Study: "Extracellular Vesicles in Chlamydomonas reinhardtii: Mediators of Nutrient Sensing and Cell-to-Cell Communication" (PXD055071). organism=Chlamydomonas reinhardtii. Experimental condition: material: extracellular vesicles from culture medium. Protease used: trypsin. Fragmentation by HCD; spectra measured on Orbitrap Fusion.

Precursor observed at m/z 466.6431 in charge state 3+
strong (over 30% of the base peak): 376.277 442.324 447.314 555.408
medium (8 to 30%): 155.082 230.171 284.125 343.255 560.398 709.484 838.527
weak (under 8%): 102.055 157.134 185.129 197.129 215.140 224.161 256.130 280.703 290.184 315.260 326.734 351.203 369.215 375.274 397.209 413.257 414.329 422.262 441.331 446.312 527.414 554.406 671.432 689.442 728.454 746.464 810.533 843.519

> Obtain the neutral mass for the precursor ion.
It is 1396.907 Da, since (m/z − 1.00728) × 3 gives that value.

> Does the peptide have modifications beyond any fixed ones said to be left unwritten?
Affirmative: a TMT 6/10/11-plex tag on the N-terminus and a TMT 6/10/11-plex tag on K9.

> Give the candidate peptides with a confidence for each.
#1 (+229.16)-LVLPGELAK(+229.16) (prob. 99%)

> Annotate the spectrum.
{"102.055": "Imm-E", "155.082": "internal PG", "157.134": "internal LA-CO", "185.129": "internal LA", "224.161": "y2(2+)", "230.171": "cleaved tag", "280.703": "y3(2+)", "284.125": "internal PGE", "315.260": "a1", "343.255": "b1", "376.277": "y1", "397.209": "internal LPGE", "413.257": "y6-H2O(2+)", "414.329": "a2", "422.262": "y6(2+)", "442.324": "b2", "447.314": "y2", "527.414": "a3", "555.408": "b3", "560.398": "y3", "671.432": "y4-H2O", "689.442": "y4", "709.484": "b5", "728.454": "y5-H2O", "746.464": "y5", "810.533": "a6", "838.527": "b6", "843.519": "y6"}

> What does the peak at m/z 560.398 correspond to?
The ion at m/z 560.398 is y3, corresponding to the last 3 residues (LAK), charge 1+.

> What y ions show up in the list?
y1, y2, y3, y4, y5 and y6.